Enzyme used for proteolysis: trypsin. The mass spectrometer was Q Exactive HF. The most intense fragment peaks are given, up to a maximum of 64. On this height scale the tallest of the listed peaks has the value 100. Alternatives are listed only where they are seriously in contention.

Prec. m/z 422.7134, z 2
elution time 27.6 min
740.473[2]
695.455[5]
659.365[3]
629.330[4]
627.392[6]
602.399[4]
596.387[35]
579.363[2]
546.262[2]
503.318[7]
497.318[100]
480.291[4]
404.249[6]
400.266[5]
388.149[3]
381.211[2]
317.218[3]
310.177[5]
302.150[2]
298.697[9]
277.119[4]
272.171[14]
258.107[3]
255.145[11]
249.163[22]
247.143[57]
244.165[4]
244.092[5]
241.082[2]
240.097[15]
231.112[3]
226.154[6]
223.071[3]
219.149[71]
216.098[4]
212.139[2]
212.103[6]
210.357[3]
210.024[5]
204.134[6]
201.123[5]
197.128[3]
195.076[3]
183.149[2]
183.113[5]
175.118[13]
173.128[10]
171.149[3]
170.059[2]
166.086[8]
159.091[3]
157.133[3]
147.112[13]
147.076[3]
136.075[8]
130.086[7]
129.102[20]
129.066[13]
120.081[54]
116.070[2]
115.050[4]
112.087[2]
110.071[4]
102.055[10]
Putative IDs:
- TNFTAYK (prob. 90%)
PTMs: none; Calculated monoisotopic mass: 843.4127 Da; Bond coverage: 4 of 6; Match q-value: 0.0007; Observed mass: 843.412 Da; Order not fixed by the main ion series: T1-N2, F3-T4
Marked peaks: 120.081 [imm. F], 129.102 [y1-H2O], 130.086 [y1-NH3], 136.075 [imm. Y], 147.112 [y1], 216.098 [b2], 310.177 [y2], 381.211 [y3], 629.330 [y5]
Further peaks fit a co-eluting peptide: FVVPKPR, 2+, precursor 421.77. Ions: 175.118 [y1], 247.143 [b2], 272.171 [y2], 400.266 [y3], 497.318 [y4], 596.387 [y5], 695.455 [y6]